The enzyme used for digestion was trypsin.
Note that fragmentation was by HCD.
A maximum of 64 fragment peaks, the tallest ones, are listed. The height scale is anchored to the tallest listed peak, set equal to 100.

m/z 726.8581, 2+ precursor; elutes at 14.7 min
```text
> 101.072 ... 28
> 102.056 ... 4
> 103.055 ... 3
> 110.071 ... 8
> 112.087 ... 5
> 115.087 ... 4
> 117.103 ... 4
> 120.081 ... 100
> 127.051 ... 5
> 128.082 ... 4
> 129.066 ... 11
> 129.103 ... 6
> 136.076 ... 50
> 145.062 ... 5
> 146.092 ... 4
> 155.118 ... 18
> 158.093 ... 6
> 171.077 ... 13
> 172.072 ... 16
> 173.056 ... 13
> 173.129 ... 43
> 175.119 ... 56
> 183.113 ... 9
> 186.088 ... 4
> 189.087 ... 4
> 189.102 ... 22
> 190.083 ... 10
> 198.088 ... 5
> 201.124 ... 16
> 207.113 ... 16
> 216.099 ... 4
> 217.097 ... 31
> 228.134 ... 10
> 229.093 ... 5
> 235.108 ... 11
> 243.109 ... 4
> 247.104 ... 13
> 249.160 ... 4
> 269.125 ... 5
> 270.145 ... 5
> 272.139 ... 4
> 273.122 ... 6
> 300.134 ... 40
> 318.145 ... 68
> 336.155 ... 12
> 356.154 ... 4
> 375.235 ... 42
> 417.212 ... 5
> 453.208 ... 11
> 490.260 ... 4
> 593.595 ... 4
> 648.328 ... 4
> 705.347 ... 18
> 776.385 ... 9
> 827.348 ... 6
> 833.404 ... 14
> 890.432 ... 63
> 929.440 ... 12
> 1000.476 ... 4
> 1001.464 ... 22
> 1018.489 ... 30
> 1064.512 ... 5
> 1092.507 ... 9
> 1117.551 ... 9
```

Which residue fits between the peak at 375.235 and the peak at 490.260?
Gap: 115.025 | Match: aspartate (D) | Residue mass: 115.027

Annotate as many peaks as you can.
y1 175.12 | y3 375.24 | y4 490.26 | y6 648.33 | y7 705.35 | y8 776.39 | y9 833.40 | y9(2+) 417.21 | y10 890.43 | y11 1018.49 | y12 1117.55 | b2 235.11 | b3 336.16 | y1-17 158.09 | y11-18 1000.48 | y11-17 1001.46 | b2-18 217.10 | b3-18 318.15 | a2 207.11 | GS-18 internal 127.05 | GA internal 129.07 | GS internal 145.06 | ST-18 internal 171.08 | TV-28 internal 173.13 | TV-18 internal 183.11 | QG internal 186.09 | ST internal 189.09 | AGS-18 internal 198.09 | TV internal 201.12 | AGS internal 216.10 | VQ internal 228.13 | QGG internal 243.11 | imm(Q) 101.07 | imm(R-17) 112.09 | imm(F) 120.08

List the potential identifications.
FSTVQGGAGSADTVR
P(correct): 0.99

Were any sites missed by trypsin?
No missed cleavages.

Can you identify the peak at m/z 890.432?
At m/z 890.432: y10, corresponding to the last 10 residues (GGAGSADTVR), charge 1+.